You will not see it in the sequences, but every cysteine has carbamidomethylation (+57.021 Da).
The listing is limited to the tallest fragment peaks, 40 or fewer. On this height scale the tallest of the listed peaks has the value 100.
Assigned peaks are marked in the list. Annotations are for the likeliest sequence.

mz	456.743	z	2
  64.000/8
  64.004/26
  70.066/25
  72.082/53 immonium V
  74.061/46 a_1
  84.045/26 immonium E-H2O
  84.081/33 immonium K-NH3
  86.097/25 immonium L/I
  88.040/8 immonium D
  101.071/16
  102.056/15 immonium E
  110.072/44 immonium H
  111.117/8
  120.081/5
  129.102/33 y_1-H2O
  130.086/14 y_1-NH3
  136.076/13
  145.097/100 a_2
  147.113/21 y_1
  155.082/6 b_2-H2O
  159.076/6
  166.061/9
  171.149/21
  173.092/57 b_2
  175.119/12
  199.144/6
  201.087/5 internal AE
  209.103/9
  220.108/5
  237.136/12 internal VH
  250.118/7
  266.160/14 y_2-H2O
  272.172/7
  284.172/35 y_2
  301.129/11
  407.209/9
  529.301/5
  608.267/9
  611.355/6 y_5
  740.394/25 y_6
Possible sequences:
1) TAEDIVHK, probability 95%
Chemical formula: C39H65N11O14
Calculated mass: 911.4712 Da
From protein: Secretogranin-3 (Scg3, P47867)
Protein positions: 150-157
Protein's organism: Mus musculus
Precursor neutral mass: 911.471 Da
Peptide ends: one end was not made by the enzyme
Stretches of unproven order: T1-A2, D4-V6

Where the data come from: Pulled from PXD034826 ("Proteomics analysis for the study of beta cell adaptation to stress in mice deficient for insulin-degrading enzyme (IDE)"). Origin (species): Mus musculus. Sample details: strain: NOD; material: pancreatic islets. Protease for the digest: trypsin. Acquisition was done on timsTOF. These are deconvoluted peaks, so an ion of higher charge, the precursor included, can appear at its 1+ m/z.